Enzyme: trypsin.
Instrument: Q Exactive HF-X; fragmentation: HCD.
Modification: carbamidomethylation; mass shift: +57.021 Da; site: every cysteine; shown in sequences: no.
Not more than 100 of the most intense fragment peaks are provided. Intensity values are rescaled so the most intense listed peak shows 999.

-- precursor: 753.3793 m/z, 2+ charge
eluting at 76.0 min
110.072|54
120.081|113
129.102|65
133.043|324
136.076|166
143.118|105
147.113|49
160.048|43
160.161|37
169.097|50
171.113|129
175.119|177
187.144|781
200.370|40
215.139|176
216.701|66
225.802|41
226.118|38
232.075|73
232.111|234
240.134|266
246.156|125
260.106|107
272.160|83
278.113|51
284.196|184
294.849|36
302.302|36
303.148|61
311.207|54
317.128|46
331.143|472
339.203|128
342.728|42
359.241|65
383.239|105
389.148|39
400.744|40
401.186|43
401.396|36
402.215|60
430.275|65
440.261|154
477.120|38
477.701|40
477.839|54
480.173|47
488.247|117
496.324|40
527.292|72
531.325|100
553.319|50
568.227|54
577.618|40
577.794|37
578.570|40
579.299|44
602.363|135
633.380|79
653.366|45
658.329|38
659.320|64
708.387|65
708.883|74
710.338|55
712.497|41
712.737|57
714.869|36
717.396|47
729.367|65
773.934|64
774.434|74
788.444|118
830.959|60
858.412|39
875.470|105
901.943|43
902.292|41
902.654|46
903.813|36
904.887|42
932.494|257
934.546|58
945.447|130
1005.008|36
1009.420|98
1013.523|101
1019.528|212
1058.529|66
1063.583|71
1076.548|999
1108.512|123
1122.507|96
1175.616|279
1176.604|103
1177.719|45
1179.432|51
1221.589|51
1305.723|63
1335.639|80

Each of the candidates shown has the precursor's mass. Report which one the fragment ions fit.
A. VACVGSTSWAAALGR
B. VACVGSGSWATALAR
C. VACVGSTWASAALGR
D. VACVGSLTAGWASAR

B (VACVGSGSWATALAR). Matching the b and y ions to the spectrum gives 8 for A, 15 for B, 8 for C and 9 for D.

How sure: 99%
What each peak is: 133.043 (Imm-C(cam)), 143.118 (a2), 171.113 (b2), 175.119 (y1), 246.156 (y2), 303.148 (a3), 317.128 (int. CVG), 331.143 (b3), 359.241 (y3), 430.275 (y4), 531.325 (y5), 602.363 (y6), 659.320 (y13-H2O(2+)), 788.444 (y7), 875.470 (y8), 932.494 (y9), 1019.528 (y10), 1058.529 (y11-H2O), 1076.548 (y11), 1175.616 (y12), 1335.639 (y13)
Looks chimeric with: GIIIYSEAMSPPAR (2+), giving 284.196 (b3), 440.261 (y4), 527.292 (y5), 658.329 (y6), 729.367 (y7), 858.412 (y8), 945.447 (y9), 1108.512 (y10), 1221.589 (y11)